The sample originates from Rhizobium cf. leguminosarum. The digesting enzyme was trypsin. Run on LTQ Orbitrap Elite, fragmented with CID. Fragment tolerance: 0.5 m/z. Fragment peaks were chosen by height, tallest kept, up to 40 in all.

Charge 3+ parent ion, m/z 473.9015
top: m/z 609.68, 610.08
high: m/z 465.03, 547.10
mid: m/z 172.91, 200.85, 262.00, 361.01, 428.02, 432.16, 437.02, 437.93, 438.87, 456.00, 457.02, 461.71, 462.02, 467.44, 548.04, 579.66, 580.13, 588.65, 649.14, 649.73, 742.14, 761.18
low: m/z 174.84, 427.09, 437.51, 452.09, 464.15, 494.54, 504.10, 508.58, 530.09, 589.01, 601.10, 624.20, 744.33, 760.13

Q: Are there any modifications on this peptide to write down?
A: No modification to report.

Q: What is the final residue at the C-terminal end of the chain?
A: Arginine (R).

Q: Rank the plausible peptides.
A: EVRDEMIDAVSR
Conf.: 95%

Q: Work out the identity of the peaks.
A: 174.84 [y1+]; 262.00 [y2+]; 361.01 [y3+]; 428.02 [b7-H2O++]; 432.16 [y4+]; 437.02 [b7++]; 494.54 [b8++]; 547.10 [y5+]; 548.04 [y5+ isotope]; 579.66 [b10++]; 742.14 [b6-H2O+]; 760.13 [b6+]

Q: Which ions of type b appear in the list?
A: b6, b7, b8 and b10.

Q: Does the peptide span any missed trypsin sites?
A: 1 in total, after R3.

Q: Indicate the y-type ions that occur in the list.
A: y1, y2, y3, y4 and y5.

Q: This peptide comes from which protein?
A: 1-deoxy-D-xylulose-5-phosphate synthase (dxs, B5ZS68, Rhizobium leguminosarum), residues 33 to 44; the same sequence is also encoded elsewhere (other genes: 1).